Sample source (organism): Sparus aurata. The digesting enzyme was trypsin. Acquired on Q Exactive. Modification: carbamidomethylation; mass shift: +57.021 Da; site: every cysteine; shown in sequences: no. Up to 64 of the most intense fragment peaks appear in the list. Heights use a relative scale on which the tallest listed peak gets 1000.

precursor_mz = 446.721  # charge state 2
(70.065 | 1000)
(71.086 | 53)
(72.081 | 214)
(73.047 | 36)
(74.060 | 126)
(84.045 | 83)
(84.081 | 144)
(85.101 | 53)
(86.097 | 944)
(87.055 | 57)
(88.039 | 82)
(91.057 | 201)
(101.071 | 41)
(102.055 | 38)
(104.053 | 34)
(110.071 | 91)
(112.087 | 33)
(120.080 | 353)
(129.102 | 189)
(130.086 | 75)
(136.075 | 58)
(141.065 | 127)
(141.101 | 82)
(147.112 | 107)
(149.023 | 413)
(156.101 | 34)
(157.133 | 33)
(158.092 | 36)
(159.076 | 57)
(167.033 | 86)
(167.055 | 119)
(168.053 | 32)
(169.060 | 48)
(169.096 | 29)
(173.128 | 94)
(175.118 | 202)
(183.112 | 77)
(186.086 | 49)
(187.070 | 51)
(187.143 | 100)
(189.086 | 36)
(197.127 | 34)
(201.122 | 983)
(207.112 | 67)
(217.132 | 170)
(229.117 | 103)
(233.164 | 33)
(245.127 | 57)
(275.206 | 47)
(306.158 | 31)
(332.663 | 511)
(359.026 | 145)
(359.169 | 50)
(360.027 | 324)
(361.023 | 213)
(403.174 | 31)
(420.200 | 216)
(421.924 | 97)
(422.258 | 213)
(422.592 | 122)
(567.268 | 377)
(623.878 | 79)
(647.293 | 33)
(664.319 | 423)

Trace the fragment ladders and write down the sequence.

The precursor sits at m/z 446.721 with charge 2+, so the neutral mass is 891.427 Da.

Stepping through the y ions from the C-terminus, beginning from water plus a proton (19.018):
y1 175.118: +156.100 = R
y2 306.158: +131.040 = M
y3 420.200: +114.042 = N
y4 567.268: +147.068 = F
y5 664.319: +97.051 = P
Subtracting the last y ion from MH+: 228.12 = possibly D + L/I, or E + V (order not shown)

So far the sequence reads [228.12 Da]PFNMR, with masses in place of the unread parts.

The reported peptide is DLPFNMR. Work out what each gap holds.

The gap of 228.12 is DL, calculated 228.111.
Whole peptide: calculated 891.427 Da, measured 891.427.

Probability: 99%
Ions assigned:
- y1, 175.118
- y2, 306.158
- y3, 420.200
- y4, 567.268
- y5, 664.319
- y5++, 332.663
- b2, 229.117
- y1-NH3, 158.092
- y3-NH3, 403.174
- y5-NH3, 647.293
- a1, 88.039
- a2, 201.122
- internal PF-CO, 217.132
- internal PF, 245.127
- internal PFN, 359.169
- imm. P, 70.065
- imm. L/I, 86.097
- imm. N, 87.055
- imm. M, 104.053
- imm. R-NH3, 112.087
- imm. F, 120.080